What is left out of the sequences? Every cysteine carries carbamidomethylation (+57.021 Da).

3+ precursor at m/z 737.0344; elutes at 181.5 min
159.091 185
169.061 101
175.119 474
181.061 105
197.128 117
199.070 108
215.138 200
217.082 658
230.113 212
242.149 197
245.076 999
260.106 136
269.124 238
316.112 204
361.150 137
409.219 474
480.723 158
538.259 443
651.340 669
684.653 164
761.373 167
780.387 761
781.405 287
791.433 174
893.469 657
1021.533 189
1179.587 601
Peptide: DEATQMILQGTQLEIEYAR
Probability: 99%
Molecular formula: C94H153N25O34S
Calculated mass: 2208.0732 Da
Error: +3.7 ppm
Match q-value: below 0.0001
From protein: Ribonucleoside-diphosphate reductase subunit beta (nrdB, Q9I4I2)
Stretches of unproven order: D1-E2, T4-Q9, G10-T11, Y17-A18
Labelled peaks: y1 = 175.119, y3 = 409.219, y4 = 538.259, y5 = 651.340, y6 = 780.387, y7 = 893.469, y8 = 1021.533, y10 = 1179.587, b2 = 245.076, b3 = 316.112, a2 = 217.082, internal TQ = 230.113, internal LQ = 242.149, internal QM = 260.106, internal TQM = 361.150

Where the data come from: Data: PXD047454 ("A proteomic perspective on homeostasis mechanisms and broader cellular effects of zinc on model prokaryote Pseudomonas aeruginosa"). The sample is from Pseudomonas aeruginosa PAO1. Sample details: material: cells; medium: M9 minimal medium; time: 16 h (mid-log phase). Proteolytic enzyme: trypsin. Source instrument: Q Exactive.